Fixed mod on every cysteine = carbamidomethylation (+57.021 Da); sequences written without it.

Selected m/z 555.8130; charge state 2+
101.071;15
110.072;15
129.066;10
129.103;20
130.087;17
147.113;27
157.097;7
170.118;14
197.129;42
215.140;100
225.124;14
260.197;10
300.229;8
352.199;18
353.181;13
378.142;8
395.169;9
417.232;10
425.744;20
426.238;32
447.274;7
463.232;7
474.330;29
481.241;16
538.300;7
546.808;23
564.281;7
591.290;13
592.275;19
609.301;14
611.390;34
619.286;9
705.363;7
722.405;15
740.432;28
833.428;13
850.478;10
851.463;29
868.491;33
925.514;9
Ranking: {"EIQEHK(hib)IK": "strong, 90%"}
PTMs: hydroxyisobutyrylation on K6
Elemental formula: C49H83N13O16
Theoretical neutral mass: 1109.6081 Da
Explained intensity: 73%
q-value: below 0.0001
Source protein: Septin-7 (Septin7, O55131)
Residues: 213-220
Precursor neutral mass: 1109.611 Da
Residues whose order the peaks leave open: E1-I2
Fragment annotation: 147.113 -> y1, 260.197 -> y2, 474.330 -> y3, 611.390 -> y4, 740.432 -> y5, 868.491 -> y6, 129.103 -> y1-H2O, 130.087 -> y1-NH3, 850.478 -> y6-H2O, 851.463 -> y6-NH3, 425.744 -> y6-H2O²⁺, 426.238 -> y6-NH3²⁺, 225.124 -> b2-H2O, 353.181 -> b3-H2O, 619.286 -> b5-H2O, 215.140 -> a2, 546.808 -> p-H2O²⁺, 352.199 -> internal HK(hib), 395.169 -> internal QEH, 463.232 -> internal EHK(hib)-H2O, 481.241 -> internal EHK(hib), 609.301 -> internal QEHK(hib), 101.071 -> immonium Q, 110.072 -> immonium H

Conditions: Sample origin: Mus musculus. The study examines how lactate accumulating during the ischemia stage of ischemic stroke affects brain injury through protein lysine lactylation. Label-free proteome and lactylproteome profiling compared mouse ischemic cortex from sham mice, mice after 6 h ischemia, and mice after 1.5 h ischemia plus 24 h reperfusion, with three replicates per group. Proteins were digested with trypsin. The peptide ions were fragmented by HCD; the mass spectrometer was Q Exactive Plus.